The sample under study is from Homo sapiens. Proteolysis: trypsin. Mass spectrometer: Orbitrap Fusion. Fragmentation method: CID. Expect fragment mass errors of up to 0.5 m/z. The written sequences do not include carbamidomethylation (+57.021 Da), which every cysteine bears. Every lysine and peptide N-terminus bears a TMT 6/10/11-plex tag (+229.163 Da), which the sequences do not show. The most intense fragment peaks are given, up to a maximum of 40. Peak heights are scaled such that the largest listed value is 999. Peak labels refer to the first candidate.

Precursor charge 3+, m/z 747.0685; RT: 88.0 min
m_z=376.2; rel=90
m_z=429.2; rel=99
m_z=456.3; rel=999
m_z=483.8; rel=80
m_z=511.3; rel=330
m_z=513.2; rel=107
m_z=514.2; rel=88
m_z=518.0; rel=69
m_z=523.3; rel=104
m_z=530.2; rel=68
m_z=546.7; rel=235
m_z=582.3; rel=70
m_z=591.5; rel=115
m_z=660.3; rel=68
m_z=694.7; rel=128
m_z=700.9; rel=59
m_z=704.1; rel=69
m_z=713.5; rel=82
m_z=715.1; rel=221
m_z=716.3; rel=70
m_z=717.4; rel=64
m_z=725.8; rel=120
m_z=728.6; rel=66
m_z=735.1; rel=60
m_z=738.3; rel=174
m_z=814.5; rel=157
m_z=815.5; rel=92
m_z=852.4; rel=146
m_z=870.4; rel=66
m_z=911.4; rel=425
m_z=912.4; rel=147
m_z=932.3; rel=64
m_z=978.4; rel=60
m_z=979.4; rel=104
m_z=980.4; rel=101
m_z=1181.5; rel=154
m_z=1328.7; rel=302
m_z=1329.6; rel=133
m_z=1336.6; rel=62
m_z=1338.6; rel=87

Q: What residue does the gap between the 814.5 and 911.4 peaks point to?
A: Taking the difference yields 96.9, in agreement with proline (P), residue mass 97.1.

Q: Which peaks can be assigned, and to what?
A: [(376.2, "y1"), (523.3, "y2"), (660.3, "y3"), (814.5, "y5"), (911.4, "y6"), (456.3, "y6²⁺"), (530.2, "y7²⁺"), (694.7, "y12²⁺"), (511.3, "b3"), (852.4, "b6"), (483.8, "b8²⁺"), (1181.5, "b11"), (591.5, "b11²⁺"), (1328.7, "b12"), (713.5, "b13²⁺"), (932.3, "b17²⁺"), (546.7, "b10-H2O²⁺"), (582.3, "b11-H2O²⁺"), (815.5, "y5 isotope"), (912.4, "y6 isotope"), (1329.6, "b12 isotope")]

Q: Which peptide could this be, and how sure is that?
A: PALPEDGGSGAFPPGHFK
Confidence in the match: 99%

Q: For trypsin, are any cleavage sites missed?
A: None were missed.

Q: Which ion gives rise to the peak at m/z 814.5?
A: It is y5 at m/z 814.5: the last 5 residues (PGHFK), charge 1+.